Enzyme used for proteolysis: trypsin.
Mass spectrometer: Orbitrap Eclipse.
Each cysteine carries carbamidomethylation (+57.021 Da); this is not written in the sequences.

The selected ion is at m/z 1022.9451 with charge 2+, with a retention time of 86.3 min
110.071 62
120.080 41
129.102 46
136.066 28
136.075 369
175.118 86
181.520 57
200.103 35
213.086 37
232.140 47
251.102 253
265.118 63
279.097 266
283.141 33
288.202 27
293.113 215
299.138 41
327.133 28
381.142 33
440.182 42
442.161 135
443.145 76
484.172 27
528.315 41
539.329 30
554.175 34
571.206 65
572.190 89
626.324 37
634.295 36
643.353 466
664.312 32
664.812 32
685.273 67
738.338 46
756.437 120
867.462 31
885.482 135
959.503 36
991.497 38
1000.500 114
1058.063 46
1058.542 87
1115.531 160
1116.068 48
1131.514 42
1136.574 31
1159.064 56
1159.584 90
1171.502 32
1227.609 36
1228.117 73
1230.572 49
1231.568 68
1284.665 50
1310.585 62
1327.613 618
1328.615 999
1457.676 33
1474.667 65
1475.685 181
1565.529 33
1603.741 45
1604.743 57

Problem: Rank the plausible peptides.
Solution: DYYEFPDDDELPSNLGR - 99%

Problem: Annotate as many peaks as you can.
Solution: immonium F = 120.08; immonium Y = 136.08; y1 = 175.12; internal PD = 213.09; y2 = 232.14; a2 = 251.10; internal YE-CO = 265.12; b2 = 279.10; internal YE = 293.11; internal PSN = 299.14; internal YY = 327.13; internal YEF = 440.18; b3 = 442.16; b4 = 571.21; y6-NH3 = 626.32; y6 = 643.35; y12++ = 664.31; y12++ isotope = 664.81; y7 = 756.44; y8-H2O = 867.46; y8 = 885.48; y9 = 1000.50; y10 = 1115.53; y11 = 1230.57; y11 isotope = 1231.57; y12-NH3 = 1310.59; y12 = 1327.61; y12 isotope = 1328.62; y13-NH3 = 1457.68; y13 = 1474.67; y14 = 1603.74; y14 isotope = 1604.74

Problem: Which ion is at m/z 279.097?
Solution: m/z 279.097, ion b2, the first 2 residues (DY), charge 1+.

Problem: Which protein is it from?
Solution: DNA-directed RNA polymerase subunit (POLR2A, S8EXC5), residues 1202 to 1218.

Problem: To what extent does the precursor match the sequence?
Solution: The calculated value is m/z 1022.9422, and the resulting error is +2.9 ppm.